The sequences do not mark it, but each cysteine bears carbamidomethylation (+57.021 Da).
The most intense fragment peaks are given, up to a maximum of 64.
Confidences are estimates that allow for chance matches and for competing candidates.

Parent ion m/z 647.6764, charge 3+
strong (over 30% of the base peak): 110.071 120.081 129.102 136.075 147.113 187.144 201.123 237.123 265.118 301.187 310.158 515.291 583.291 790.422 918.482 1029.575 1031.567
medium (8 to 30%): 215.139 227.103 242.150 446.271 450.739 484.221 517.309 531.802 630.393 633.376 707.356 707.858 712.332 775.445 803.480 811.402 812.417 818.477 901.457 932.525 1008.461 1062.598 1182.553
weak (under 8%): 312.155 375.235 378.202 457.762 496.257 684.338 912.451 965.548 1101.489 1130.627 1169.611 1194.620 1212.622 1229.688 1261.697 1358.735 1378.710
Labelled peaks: y1 147.11, y5 633.38, y7 803.48, y8 932.53, y9 1029.58, y9^2 515.29, y10 1130.63, y11 1229.69, y12 1358.74, b3 583.29, b4 712.33, b5 811.40, b6 912.45, y1-H2O 129.10, y8-H2O^2 457.76, a2 201.12, a4 684.34
Suggested sequence: DLK[+226.0776]EVTPEGLQMVKK - high
Formula: C85H145N21O26S2 | Theoretical neutral mass: 1940.0111 Da | Intensity explained: 33% | Bonds covered: 8 of 14 | Protein: Bifunctional phosphoribosylaminoimidazole carboxylase/phosphoribosylaminoimidazole succinocarboxamide synthetase (PAICS, P22234) | Species: Homo sapiens | Stretches of unproven order: D1-K3, G9-L10, Q11-K14

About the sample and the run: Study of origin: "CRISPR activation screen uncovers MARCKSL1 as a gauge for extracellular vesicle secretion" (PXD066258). Organism: Homo sapiens. TurboID streptavidin pull-down gel bands; reduction, alkylation, in-gel trypsin digestion. Proteins were cut into peptides with trypsin. MS2 fragmentation method: HCD.